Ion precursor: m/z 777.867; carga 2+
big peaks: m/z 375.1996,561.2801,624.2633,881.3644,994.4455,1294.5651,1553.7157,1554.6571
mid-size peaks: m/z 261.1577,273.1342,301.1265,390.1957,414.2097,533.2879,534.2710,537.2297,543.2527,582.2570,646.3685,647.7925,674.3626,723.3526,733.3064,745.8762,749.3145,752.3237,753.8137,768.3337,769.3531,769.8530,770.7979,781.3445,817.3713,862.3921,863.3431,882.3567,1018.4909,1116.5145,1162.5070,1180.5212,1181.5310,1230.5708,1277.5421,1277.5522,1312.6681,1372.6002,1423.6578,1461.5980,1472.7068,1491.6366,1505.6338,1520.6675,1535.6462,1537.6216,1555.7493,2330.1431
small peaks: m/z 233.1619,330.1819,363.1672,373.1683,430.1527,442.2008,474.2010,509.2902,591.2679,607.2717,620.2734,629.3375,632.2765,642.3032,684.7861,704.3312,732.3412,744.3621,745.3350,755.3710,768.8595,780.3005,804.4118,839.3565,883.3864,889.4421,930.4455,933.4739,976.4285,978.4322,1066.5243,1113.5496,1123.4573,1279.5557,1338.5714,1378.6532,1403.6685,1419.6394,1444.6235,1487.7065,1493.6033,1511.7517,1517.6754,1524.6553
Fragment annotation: a2 at 233.16 | b2 at 261.16 | int(NW-CO) at 273.13 | int(NW) at 301.13 | int(SM(ox)K) at 363.17 | y3-NH3 at 373.17 | b3 at 375.20 | y3 at 390.20 | int(INW) at 414.21 | a4 at 533.29 | y4 at 537.23 | int(NWIE) at 543.25 | b4 at 561.28 | y9-NH3²⁺ at 582.26 | y5 at 624.26 | a5 at 646.37 | y10²⁺ at 647.79 | b5 at 674.36 | y11²⁺ at 704.33 | y6 at 752.32 | p-H2O²⁺ at 768.86 | p-NH3²⁺ at 769.35 | p-NH3²⁺+i at 769.85 | y7-H2O at 863.34 | y7 at 881.36 | y8-CH4SO at 930.45 | y8-H2O at 976.43 | y8 at 994.45 | b8 at 1018.49 | y9-H2O at 1162.51 | y9 at 1180.52 | y9+i at 1181.53 | y10-CH4SO at 1230.57 | y10-NH3 at 1277.54 | y10 at 1294.57
Proposed peptides:
1) FINWIEQSM(ox)KEN (almost certain, 99%)
Mods: oxidation on M9 | Elemental formula: C69H103N17O22S | Theoretical neutral mass: 1553.7184 Da | Order not shown by the fragments: K10-N12

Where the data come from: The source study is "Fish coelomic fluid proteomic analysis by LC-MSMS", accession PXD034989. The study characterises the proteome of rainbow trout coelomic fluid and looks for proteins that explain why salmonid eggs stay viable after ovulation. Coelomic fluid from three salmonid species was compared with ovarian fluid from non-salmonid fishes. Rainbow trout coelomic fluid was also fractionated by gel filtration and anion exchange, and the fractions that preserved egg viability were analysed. The protease here was trypsin. Which instrument? timsTOF Pro.